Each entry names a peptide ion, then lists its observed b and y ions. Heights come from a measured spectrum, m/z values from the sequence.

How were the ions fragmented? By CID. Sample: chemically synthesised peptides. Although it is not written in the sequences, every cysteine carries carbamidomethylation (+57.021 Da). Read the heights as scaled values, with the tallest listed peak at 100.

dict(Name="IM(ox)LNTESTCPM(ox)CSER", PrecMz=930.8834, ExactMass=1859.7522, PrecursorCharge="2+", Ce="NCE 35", data=[
    (304.162, 1, "y2"),
    (374.211, 4, "b3"),
    (391.194, 6, "y3"),
    (488.254, 6, "b4"),
    (551.224, 8, "y4"),
    (572.215, 2, "y9^2"),
    (589.301, 5, "b5"),
    (636.736, 2, "y10^2"),
    (687.260, 3, "y11^2"),
    (698.260, 2, "y5"),
    (718.344, 14, "b6"),
    (744.282, 2, "y12^2"),
    (795.312, 100, "y6"),
    (800.824, 25, "y13^2"),
    (805.376, 4, "b7"),
    (874.341, 6, "y14^2"),
    (906.424, 9, "b8"),
    (955.343, 47, "y7"),
    (1056.391, 23, "y8"),
    (1066.454, 19, "b9"),
    (1143.423, 53, "y9"),
    (1272.465, 19, "y10"),
    (1310.542, 3, "b11"),
    (1373.513, 14, "y11"),
    (1470.573, 5, "b12"),
    (1487.556, 9, "y12"),
    (1600.640, 12, "y13"),
    (1686.648, 3, "b14")
])

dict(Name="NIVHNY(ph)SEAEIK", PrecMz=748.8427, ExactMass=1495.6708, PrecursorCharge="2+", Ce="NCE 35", data=[
    (228.134, 4, "b2"),
    (260.197, 16, "y2"),
    (327.203, 5, "b3"),
    (389.239, 3, "y3"),
    (460.277, 15, "y4"),
    (464.262, 9, "b4"),
    (519.208, 2, "b8^2"),
    (554.727, 4, "b9^2"),
    (578.305, 7, "b5"),
    (585.745, 99, "y9^2"),
    (589.319, 2, "y5"),
    (619.248, 7, "b10^2"),
    (635.279, 100, "y10^2"),
    (675.790, 2, "b11^2"),
    (676.351, 9, "y6"),
    (691.821, 15, "y11^2"),
    (821.334, 6, "b6"),
    (908.366, 2, "b7"),
    (919.381, 15, "y7"),
    (1033.424, 47, "y8"),
    (1037.409, 16, "b8"),
    (1108.446, 12, "b9"),
    (1170.483, 43, "y9"),
    (1237.489, 52, "b10"),
    (1269.551, 12, "y10"),
    (1350.573, 19, "b11")
])

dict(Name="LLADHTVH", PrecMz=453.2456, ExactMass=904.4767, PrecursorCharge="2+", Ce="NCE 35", data=[
    (156.077, 16, "y1"),
    (227.175, 27, "b2"),
    (247.130, 4, "y4^2"),
    (255.145, 4, "y2"),
    (298.213, 4, "b3"),
    (304.643, 2, "y5^2"),
    (340.162, 49, "y6^2"),
    (356.193, 6, "y3"),
    (396.704, 43, "y7^2"),
    (413.239, 7, "b4"),
    (493.252, 15, "y4"),
    (550.298, 4, "b5"),
    (608.279, 16, "y5"),
    (651.346, 2, "b6"),
    (679.316, 100, "y6"),
    (750.414, 20, "b7"),
    (792.400, 5, "y7")
])

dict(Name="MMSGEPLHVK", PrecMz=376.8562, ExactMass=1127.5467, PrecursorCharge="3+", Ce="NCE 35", data=[
    (246.181, 3, "y2"),
    (263.088, 13, "b2"),
    (297.192, 14, "y5^2"),
    (361.713, 15, "y6^2"),
    (383.240, 2, "y3"),
    (390.224, 3, "y7^2"),
    (433.740, 100, "y8^2"),
    (499.260, 56, "y9^2"),
    (536.184, 2, "b5"),
    (593.377, 14, "y5"),
    (779.441, 2, "y7")
])